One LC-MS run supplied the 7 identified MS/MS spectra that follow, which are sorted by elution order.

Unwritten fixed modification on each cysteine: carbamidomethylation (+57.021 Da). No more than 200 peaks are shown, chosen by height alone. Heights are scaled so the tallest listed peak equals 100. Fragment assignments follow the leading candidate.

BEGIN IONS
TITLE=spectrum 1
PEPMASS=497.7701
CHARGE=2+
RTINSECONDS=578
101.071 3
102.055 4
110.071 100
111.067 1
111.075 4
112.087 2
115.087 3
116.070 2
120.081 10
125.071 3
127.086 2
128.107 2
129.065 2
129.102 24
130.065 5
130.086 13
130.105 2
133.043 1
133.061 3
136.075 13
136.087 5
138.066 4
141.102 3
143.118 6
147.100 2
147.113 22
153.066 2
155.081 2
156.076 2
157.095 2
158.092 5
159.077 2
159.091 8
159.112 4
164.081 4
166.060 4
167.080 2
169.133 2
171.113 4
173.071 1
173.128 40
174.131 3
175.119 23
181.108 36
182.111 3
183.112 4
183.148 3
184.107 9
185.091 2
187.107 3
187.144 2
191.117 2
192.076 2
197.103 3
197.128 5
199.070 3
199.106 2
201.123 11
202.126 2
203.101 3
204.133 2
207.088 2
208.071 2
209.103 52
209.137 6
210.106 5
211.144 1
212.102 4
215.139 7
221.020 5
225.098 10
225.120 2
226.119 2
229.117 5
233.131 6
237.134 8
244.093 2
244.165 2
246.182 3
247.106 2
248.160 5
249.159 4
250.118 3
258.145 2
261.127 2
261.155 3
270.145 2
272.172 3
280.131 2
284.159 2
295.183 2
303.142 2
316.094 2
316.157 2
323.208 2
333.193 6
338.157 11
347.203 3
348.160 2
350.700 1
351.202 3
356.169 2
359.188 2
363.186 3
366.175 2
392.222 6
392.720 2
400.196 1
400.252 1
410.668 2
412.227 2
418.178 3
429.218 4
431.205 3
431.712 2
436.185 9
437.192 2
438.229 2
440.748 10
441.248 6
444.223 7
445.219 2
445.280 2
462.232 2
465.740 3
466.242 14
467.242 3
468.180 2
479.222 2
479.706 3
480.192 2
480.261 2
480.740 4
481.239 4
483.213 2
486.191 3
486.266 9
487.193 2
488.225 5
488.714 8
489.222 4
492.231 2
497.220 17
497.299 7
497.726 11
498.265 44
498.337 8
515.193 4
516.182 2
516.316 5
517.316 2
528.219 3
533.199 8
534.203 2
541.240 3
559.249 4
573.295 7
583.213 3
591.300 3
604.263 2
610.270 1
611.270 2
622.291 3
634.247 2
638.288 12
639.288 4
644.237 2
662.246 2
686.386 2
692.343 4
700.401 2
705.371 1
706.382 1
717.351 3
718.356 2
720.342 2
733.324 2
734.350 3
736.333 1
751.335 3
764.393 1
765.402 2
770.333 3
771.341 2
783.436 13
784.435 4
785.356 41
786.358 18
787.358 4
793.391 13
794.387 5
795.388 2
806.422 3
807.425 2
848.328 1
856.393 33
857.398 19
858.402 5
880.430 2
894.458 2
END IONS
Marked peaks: 147.113 y1, 204.133 y2, 261.155 y3, 486.266 y5, 573.295 y6, 686.386 y7, 783.436 y8, 392.222 y8++, 440.748 y9++, 212.102 b2, 129.102 y1-H2O, 130.086 y1-NH3, 187.107 y2-NH3, 717.351 b7-NH3, 184.107 a2, 101.071 immonium Q, 130.105 y1-H2O 13C, 392.720 y8++ 13C, 441.248 y9++ 13C, 718.356 b7-NH3 13C, 784.435 y8 13C
Shortlist:
1) NPPLSPQGGK | very likely
Probably co-isolated: HAFGDQYR (2+), giving 175.119 y1, 209.103 b2, 356.169 b3, 466.242 y3, 528.219 b5, 638.288 y5, 785.356 y6, 856.393 y7

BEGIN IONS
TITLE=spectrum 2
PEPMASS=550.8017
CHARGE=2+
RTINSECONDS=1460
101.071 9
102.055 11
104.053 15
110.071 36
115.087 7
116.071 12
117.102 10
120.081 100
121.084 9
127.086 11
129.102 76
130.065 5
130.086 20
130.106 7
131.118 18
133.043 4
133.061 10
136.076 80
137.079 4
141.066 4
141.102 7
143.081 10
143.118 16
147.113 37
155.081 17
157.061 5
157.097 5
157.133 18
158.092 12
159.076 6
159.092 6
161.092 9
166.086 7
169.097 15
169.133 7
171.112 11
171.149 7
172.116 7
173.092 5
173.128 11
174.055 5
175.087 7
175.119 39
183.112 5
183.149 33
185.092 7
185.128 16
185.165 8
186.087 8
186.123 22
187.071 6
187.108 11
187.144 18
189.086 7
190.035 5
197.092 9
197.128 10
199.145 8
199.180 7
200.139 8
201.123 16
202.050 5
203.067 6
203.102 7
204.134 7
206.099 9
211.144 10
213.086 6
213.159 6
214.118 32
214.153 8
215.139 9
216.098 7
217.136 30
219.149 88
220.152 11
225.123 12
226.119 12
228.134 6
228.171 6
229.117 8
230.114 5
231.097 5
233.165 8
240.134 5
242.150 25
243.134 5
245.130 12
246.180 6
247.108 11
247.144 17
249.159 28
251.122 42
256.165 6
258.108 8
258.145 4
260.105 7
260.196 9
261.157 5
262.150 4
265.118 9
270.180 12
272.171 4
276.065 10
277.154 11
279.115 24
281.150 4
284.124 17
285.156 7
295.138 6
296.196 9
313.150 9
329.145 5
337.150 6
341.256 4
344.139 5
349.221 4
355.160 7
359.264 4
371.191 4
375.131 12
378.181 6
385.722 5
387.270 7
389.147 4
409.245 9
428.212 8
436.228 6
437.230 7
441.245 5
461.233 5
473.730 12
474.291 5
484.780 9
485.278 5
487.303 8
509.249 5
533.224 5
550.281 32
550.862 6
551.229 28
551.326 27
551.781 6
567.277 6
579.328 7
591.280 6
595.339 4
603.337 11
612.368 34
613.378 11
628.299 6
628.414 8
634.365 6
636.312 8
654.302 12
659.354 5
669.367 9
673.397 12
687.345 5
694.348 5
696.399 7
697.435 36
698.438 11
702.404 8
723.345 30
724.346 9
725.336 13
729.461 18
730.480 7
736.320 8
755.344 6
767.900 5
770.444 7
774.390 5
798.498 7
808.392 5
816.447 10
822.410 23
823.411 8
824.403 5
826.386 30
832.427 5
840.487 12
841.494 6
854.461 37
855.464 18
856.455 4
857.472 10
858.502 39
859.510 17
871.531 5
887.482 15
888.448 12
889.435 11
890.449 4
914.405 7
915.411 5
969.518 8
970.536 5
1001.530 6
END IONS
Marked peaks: 147.113 y1, 260.196 y2, 359.264 y3, 474.291 y4, 603.337 y5, 702.404 y6, 816.447 y7, 887.482 y8, 1001.530 y9, 214.118 b2, 285.156 b3, 129.102 y1-H2O, 130.086 y1-NH3, 341.256 y3-H2O, 197.092 b2-NH3, 186.123 a2, 102.055 immonium E, 130.106 y1-H2O 13C
Shortlist:
1) VNANVEDVIK | very likely

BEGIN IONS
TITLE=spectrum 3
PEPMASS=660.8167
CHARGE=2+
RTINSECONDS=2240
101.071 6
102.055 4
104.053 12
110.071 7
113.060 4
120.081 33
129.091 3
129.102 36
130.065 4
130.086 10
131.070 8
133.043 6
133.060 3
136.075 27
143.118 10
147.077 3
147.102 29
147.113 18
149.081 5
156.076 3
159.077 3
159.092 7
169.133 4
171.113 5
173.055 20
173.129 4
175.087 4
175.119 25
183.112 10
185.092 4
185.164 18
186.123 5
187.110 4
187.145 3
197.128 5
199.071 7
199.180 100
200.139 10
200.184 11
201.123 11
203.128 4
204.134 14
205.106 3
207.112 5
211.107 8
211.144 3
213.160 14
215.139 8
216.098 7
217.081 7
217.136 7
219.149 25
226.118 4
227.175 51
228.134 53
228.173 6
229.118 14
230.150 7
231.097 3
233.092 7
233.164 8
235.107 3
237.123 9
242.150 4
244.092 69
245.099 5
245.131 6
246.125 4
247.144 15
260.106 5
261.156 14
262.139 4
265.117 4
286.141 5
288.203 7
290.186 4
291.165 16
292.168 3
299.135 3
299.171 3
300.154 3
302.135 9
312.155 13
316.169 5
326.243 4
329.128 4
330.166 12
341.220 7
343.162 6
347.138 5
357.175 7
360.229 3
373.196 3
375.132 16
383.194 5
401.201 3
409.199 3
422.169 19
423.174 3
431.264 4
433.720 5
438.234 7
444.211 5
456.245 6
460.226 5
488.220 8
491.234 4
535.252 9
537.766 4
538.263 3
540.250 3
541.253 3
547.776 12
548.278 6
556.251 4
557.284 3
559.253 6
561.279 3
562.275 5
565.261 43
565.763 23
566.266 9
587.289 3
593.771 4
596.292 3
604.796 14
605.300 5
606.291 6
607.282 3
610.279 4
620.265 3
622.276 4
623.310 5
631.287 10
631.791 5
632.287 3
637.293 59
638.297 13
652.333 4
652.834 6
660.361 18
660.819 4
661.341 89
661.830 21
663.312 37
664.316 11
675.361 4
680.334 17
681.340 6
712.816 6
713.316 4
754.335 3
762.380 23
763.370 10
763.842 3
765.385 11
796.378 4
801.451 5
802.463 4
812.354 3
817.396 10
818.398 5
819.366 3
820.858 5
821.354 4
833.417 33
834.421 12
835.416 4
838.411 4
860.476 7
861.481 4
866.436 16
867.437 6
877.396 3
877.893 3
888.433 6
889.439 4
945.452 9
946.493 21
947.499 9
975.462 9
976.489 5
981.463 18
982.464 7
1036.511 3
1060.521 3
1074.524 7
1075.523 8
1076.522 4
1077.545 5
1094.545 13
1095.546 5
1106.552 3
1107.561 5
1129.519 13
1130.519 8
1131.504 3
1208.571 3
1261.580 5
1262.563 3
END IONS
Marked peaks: 147.113 y1, 262.139 y2, 422.169 y3, 535.252 y4, 606.291 y5, 663.312 y6, 762.380 y7, 833.417 y8, 946.493 y9, 1077.545 y10, 173.055 b2, 244.092 b3, 375.132 b4, 488.220 b5, 559.253 b6, 129.102 y1-H2O, 130.086 y1-NH3, 1060.521 y10-NH3, 216.098 a3, 347.138 a4, 660.819 precursor++, 228.134 AVG internal, 242.150 GAL internal, 260.106 GAM internal, 299.171 AVGA internal, 316.169 AML internal, 341.220 LAVG internal, 104.053 immonium M, 133.043 immonium C(cam), 423.174 y3 13C, 664.316 y6 13C, 834.421 y8 13C, 947.499 y9 13C
Shortlist:
1) DGAMLAVGALCDK | near certain

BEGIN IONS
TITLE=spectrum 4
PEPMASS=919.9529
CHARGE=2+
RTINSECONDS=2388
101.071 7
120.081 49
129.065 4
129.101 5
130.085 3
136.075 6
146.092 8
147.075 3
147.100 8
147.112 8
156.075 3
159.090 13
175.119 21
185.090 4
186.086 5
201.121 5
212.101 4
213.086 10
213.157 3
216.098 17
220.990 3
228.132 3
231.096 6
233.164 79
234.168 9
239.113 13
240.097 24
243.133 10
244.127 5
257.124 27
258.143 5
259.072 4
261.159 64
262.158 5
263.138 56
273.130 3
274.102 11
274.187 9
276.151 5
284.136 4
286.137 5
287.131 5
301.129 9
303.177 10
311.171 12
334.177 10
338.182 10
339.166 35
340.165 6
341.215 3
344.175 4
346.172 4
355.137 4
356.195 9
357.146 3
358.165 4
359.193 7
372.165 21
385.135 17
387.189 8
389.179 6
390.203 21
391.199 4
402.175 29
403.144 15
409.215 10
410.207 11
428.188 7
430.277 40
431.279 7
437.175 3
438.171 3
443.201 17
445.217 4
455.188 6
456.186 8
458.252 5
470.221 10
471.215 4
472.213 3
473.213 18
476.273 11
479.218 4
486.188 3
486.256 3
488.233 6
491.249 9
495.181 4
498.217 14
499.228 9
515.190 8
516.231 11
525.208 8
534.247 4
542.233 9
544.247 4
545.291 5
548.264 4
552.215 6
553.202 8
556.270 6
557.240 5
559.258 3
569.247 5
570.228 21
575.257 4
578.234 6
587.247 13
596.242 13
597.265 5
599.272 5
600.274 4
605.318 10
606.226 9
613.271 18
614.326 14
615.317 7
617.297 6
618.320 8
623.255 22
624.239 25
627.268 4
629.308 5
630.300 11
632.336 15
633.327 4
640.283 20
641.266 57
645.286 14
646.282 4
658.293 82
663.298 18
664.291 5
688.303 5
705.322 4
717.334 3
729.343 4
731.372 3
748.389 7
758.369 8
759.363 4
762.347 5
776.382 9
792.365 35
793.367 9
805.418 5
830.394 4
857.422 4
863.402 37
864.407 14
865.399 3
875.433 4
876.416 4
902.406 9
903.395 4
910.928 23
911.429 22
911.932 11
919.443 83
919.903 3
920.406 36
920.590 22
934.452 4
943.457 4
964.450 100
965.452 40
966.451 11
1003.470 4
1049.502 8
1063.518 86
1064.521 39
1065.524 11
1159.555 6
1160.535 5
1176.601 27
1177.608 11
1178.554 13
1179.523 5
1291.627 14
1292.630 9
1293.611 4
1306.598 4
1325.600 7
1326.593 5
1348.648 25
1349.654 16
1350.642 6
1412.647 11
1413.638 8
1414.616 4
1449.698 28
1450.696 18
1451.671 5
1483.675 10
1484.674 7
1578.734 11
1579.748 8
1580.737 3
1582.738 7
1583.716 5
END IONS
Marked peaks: 175.119 y1, 274.187 y2, 430.277 y4, 632.336 y6, 792.365 y7, 863.402 y8, 964.450 y9, 1063.518 y10, 1176.601 y11, 1291.627 y12, 1348.648 y13, 1449.698 y14, 1578.734 y15, 261.159 b2, 390.203 b3, 491.249 b4, 663.298 b6, 776.382 b7, 614.326 y6-H2O, 645.286 b6-H2O, 758.369 b7-H2O, 233.164 a2, 748.389 a7, 201.121 VT internal, 213.086 ET-H2O internal, 231.096 ET internal, 243.133 LE internal, 274.102 TGD internal, 286.137 GDI internal, 387.189 TGDI internal, 403.144 ETGD internal, 120.081 immonium F, 234.168 a2 13C, 431.279 y4 13C, 793.367 y7 13C, 864.407 y8 13C, 965.452 y9 13C, 966.451 y9 13C2, 1064.521 y10 13C, 1065.524 y10 13C2, 1177.608 y11 13C, 1292.630 y12 13C, 1349.654 y13 13C, 1450.696 y14 13C, 1579.748 y15 13C
Shortlist:
1) FLETGDIVTACSDGVVR | near certain

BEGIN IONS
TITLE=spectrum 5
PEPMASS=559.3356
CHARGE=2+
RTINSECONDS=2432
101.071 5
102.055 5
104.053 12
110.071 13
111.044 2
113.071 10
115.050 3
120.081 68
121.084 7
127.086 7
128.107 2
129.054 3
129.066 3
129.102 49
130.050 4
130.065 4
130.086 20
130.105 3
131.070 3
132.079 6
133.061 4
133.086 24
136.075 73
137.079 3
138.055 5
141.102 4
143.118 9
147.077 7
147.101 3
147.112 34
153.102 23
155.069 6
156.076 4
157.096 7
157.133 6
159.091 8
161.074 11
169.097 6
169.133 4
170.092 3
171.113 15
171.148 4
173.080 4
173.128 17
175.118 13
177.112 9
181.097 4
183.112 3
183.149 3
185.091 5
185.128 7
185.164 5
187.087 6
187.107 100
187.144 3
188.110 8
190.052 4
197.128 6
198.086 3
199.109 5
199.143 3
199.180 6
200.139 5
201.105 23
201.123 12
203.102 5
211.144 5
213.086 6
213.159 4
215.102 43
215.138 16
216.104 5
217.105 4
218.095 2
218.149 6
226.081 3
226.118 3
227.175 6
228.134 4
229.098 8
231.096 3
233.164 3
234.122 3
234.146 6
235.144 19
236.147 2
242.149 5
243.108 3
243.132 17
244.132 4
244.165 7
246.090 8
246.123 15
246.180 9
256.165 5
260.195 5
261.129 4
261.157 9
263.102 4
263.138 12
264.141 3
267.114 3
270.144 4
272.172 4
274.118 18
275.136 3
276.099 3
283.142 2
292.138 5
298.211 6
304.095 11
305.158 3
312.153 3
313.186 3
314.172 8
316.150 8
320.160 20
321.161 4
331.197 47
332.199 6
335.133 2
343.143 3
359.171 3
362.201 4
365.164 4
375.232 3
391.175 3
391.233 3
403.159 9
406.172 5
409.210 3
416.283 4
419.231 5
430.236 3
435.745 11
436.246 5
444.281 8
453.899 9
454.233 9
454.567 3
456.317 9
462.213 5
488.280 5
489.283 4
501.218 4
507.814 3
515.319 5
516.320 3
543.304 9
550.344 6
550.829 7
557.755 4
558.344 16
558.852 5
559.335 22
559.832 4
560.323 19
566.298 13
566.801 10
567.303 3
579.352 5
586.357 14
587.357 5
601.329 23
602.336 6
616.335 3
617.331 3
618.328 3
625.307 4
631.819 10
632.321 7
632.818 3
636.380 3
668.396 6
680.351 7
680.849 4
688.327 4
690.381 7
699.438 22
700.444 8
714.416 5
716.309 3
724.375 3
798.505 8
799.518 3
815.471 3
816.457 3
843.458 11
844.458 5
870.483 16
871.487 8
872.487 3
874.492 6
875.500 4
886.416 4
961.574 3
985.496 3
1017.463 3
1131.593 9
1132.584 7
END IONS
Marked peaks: 147.112 y1, 234.146 y2, 331.197 y3, 444.281 y4, 515.319 y5, 586.357 y6, 699.438 y7, 798.505 y8, 961.574 y9, 157.096 b2, 320.160 b3, 419.231 b4, 130.086 y1-NH3, 313.186 y3-H2O, 314.172 y3-NH3, 129.102 a2, 391.233 a4, 559.335 precursor++, 256.165 LAA internal, 136.075 immonium Y, 137.079 immonium Y 13C, 321.161 b3 13C, 332.199 y3 13C, 516.320 y5 13C, 559.832 precursor++ 13C, 587.357 y6 13C, 700.444 y7 13C
Shortlist:
1) GVYVLAALPSK | near certain

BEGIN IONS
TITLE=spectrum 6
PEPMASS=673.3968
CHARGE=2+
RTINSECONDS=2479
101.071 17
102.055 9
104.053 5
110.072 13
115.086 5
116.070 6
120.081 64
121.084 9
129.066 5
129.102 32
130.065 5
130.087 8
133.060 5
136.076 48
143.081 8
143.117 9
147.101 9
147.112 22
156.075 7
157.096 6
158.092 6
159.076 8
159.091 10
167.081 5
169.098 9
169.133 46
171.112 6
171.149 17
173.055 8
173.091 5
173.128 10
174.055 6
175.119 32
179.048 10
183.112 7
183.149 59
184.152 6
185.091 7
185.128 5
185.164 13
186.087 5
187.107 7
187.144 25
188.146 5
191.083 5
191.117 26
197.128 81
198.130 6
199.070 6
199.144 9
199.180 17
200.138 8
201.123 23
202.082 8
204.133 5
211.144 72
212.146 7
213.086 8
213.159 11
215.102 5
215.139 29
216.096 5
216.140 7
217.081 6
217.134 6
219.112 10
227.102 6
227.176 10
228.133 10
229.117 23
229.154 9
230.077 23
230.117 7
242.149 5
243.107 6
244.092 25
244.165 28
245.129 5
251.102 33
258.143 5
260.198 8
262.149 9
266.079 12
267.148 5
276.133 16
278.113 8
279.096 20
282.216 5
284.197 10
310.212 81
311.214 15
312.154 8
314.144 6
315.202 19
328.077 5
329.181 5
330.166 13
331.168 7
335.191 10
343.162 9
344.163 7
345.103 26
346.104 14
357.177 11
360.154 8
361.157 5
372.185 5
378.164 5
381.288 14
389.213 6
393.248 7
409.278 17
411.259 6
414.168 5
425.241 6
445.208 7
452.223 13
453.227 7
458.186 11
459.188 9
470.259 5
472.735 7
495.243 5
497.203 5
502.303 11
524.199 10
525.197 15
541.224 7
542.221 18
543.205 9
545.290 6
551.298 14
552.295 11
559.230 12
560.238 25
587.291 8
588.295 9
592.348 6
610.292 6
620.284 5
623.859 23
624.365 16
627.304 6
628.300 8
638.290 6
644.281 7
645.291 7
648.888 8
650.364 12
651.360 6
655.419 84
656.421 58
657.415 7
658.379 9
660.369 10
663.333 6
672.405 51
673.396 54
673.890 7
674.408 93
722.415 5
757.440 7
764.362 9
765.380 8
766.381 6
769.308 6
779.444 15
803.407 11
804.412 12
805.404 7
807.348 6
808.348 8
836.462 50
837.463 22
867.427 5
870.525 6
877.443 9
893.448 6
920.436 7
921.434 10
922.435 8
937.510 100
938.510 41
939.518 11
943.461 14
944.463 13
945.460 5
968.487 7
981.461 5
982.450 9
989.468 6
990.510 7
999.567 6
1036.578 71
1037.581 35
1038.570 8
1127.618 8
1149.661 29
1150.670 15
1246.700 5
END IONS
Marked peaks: 175.119 y1, 722.415 y6, 779.444 y7, 836.462 y8, 937.510 y9, 1036.578 y10, 1149.661 y11, 623.859 y12++, 197.128 b2, 310.212 b3, 409.278 b4, 158.092 y1-NH3, 169.133 a2, 282.216 a3, 381.288 a4, 673.396 precursor++, 216.096 TGG internal, 258.143 VTG internal, 329.181 GTGL internal, 411.259 PIVT internal, 136.076 immonium Y, 198.130 b2 13C, 311.214 b3 13C, 624.365 y12++ 13C, 837.463 y8 13C, 938.510 y9 13C, 939.518 y9 13C2, 1037.581 y10 13C, 1150.670 y11 13C
Shortlist:
1) VPIVTGGTGLYLR | near certain

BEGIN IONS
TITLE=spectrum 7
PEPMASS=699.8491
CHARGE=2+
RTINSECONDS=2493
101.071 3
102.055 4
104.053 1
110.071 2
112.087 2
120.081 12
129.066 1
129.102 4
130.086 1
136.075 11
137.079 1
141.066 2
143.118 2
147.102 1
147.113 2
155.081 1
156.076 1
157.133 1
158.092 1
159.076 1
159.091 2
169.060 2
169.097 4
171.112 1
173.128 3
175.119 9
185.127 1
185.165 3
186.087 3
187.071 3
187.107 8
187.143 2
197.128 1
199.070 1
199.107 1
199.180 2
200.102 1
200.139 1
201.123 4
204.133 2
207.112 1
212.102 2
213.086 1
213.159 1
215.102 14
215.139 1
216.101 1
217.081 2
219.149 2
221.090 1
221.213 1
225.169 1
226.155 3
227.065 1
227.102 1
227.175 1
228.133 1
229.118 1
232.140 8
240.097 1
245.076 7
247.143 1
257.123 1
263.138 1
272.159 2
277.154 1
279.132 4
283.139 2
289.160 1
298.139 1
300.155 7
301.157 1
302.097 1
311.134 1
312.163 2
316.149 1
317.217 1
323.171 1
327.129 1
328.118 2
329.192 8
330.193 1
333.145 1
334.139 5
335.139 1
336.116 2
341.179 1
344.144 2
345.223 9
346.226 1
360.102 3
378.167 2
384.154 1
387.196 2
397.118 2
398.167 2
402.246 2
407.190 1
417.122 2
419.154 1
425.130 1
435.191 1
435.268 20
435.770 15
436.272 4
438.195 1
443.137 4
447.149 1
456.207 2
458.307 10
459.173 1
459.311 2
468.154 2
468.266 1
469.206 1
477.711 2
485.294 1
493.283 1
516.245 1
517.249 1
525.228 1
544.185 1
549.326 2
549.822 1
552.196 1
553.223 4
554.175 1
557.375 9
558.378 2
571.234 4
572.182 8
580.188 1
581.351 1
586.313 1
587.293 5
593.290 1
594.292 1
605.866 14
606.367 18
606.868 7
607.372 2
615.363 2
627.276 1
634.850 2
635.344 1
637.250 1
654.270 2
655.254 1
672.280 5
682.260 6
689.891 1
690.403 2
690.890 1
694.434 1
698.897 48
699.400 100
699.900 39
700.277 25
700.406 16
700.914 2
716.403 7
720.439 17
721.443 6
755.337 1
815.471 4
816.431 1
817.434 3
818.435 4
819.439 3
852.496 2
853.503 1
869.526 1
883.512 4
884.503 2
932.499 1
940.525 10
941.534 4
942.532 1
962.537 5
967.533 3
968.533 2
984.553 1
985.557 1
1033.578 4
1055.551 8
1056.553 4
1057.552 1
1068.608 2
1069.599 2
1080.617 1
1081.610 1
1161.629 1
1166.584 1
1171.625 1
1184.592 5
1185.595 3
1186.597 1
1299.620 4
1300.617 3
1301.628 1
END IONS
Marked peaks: 175.119 y1, 232.140 y2, 345.223 y3, 458.307 y4, 557.375 y5, 720.439 y6, 940.525 y8, 1055.551 y9, 1184.592 y10, 1299.620 y11, 215.102 b2, 344.144 b3, 459.173 b4, 158.092 y1-NH3, 1166.584 y10-H2O, 187.107 a2, 316.149 a3, 302.097 EDG internal, 336.116 DGY internal, 360.102 DED internal, 384.154 GYY internal, 417.122 DEDG internal, 102.055 immonium E, 112.087 immonium R-NH3, 136.075 immonium Y, 137.079 immonium Y 13C, 346.226 y3 13C, 459.311 y4 13C, 558.378 y5 13C, 721.443 y6 13C, 941.534 y8 13C, 942.532 y8 13C2, 1056.553 y9 13C, 1057.552 y9 13C2, 1185.595 y10 13C, 1186.597 y10 13C2, 1300.617 y11 13C, 1301.628 y11 13C2
Shortlist:
1) VDEDGYYVILGR | near certain
Probably co-isolated: ADILDSALLRPGR (2+), giving 187.071 b2, 300.155 b3, 329.192 y3, 485.294 y4, 869.526 y8, 984.553 y9, 1068.608 b10

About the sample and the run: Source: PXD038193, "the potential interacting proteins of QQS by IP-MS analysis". The sample analysed here came from Arabidopsis thaliana. Conditions of this sample: material: anthers; time: flower stage 12-15; genotype: QQS overexpression (35S:QQS-GFP); extract: anti-GFP immunoprecipitation. Enzyme: trypsin. Instrument = LTQ; fragmentation = HCD.